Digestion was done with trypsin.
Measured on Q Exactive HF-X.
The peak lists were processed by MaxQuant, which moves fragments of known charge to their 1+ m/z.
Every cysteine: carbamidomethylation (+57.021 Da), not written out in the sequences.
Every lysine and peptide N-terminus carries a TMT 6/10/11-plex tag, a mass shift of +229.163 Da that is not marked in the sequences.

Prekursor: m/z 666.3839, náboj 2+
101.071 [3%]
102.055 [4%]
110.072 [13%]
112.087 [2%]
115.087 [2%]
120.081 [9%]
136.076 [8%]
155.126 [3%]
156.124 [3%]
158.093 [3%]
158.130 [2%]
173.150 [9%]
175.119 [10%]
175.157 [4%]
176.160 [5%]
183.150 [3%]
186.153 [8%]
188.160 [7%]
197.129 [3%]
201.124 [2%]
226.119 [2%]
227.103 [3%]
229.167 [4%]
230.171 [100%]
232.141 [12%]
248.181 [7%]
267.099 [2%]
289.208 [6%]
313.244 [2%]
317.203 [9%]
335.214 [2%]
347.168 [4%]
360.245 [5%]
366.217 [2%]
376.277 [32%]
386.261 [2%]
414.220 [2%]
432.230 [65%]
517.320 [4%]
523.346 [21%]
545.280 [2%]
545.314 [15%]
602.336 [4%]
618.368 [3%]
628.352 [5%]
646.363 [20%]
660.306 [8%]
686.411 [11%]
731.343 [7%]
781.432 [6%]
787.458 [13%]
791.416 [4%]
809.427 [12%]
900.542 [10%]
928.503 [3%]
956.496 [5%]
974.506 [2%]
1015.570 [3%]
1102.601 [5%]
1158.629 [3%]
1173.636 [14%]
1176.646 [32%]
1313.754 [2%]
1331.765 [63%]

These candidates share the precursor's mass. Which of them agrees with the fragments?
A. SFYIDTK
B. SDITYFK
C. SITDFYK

Chosen: B (SDITYFK).

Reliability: 99%
What each peak is: 376.277 -> y1, 523.346 -> y2, 686.411 -> y3, 787.458 -> y4, 900.542 -> y5, 1015.570 -> y6, 317.203 -> b1, 432.230 -> b2, 545.314 -> b3, 646.363 -> b4, 809.427 -> b5, 956.496 -> b6, 414.220 -> b2-18, 628.352 -> b4-18, 791.416 -> b5-18, 289.208 -> a1, 517.320 -> a3, 618.368 -> a4, 781.432 -> a5, 928.503 -> a6, 1331.765 -> precursor, 120.081 -> immonium F, 136.076 -> immonium Y, 230.171 -> cleaved tag